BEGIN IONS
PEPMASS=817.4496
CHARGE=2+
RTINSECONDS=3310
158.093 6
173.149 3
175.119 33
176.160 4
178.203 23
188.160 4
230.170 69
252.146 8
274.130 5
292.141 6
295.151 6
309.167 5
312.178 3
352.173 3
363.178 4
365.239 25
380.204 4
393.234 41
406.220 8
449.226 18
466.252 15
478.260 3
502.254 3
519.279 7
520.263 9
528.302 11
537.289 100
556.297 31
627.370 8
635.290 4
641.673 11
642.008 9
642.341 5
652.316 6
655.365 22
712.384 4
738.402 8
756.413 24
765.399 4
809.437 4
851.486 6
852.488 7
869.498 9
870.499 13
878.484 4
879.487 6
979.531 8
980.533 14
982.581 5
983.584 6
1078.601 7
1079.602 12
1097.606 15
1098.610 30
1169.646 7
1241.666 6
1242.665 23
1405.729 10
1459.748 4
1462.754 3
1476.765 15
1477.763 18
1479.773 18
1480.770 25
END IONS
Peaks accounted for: 175.119: y1 +R; 312.178: y2 +H; 466.252: y4 +PG; 537.289: y5 +A; 652.316: y6 +D; 765.399: y7 +I; 878.484: y8 +I; 979.531: y9 +T; 1078.601: y10 +V; 1241.666: y11 +Y; 393.234: b1 +(+229.16)-Y; 556.297: b2 +Y; 655.365: b3 +V; 756.413: b4 +T; 869.498: b5 +I; 982.581: b6 +I; 1097.606: b7 +D; 158.093: y1-NH3; 295.151: y2-NH3; 352.173: y3-NH3; 449.226: y4-NH3; 520.263: y5-NH3; 635.290: y6-NH3; 738.402: b4-H2O; 851.486: b5-H2O; 1079.602: b7-H2O; 365.239: a1; 528.302: a2; 627.370: a3; 292.141: internal-PGH; 363.178: internal-APGH; 230.170: intact tag; 983.584: b6 13C
Best match: (+229.16)-YYVTIIDAPGHR - secure
Modifications: a TMT 6/10/11-plex tag on the N-terminus
Molecular formula: C73[13C]4H117N18[15N]O20
Calculated mass: 1632.8827 Da
Precursor error: +1.2 ppm
Matched intensity: 64%
Residues the ladder does not order: P9-G10

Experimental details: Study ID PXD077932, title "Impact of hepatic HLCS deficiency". organism=Mus musculus. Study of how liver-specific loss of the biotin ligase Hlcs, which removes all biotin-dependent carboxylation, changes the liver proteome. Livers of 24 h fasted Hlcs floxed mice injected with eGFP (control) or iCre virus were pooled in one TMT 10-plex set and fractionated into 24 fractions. Sample details: run type: fraction series; material: liver; genotype: Hlcs floxed; time: 24 h fasted; tmt mix: eGFP-injected control and iCre-injected Hlcs liver knockout; fraction: 6. Enzymatic digestion was performed using trypsin. MS/MS on Orbitrap Fusion Lumos, fragmentation by HCD.